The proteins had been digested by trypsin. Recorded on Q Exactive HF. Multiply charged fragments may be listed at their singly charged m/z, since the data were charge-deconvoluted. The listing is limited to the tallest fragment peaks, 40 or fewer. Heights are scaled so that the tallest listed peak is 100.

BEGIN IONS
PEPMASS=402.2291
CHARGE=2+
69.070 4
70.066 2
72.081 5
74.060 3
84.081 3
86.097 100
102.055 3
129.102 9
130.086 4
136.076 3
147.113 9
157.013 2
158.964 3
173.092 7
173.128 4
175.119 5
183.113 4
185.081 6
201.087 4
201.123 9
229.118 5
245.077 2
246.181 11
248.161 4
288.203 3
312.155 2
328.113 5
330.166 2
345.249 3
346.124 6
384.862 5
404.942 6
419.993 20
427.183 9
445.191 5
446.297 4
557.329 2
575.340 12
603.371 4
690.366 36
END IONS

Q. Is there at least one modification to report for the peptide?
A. None.

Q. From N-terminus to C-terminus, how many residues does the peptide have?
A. The peptide is 7 residues long.

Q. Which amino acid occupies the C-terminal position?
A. K, that is, lysine.

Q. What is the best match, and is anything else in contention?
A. IDETVVK
Est. probability: 99%

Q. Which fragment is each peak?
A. 72.08 -> V immonium, 74.06 -> T immonium, 84.08 -> K-17 immonium, 86.10 -> L/I immonium, 102.06 -> E immonium, 129.10 -> y1-18, 130.09 -> y1-17, 147.11 -> y1, 201.12 -> a2, 229.12 -> b2, 245.08 -> int. DE, 246.18 -> y2, 328.11 -> int. DET-18, 330.17 -> a3, 345.25 -> y3, 346.12 -> int. DET, 445.19 -> int. DETV, 446.30 -> y4, 557.33 -> y5-18, 575.34 -> y5, 690.37 -> y6

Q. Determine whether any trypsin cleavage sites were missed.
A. Missed sites: 0.

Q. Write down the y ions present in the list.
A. y1, y2, y3, y4, y5 and y6.

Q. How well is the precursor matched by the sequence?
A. theoretical_mz=402.2291; error=0.0 ppm.

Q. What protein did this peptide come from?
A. DNA primase DnaG (dnaG, A0A060HGP2), residues 182 to 188.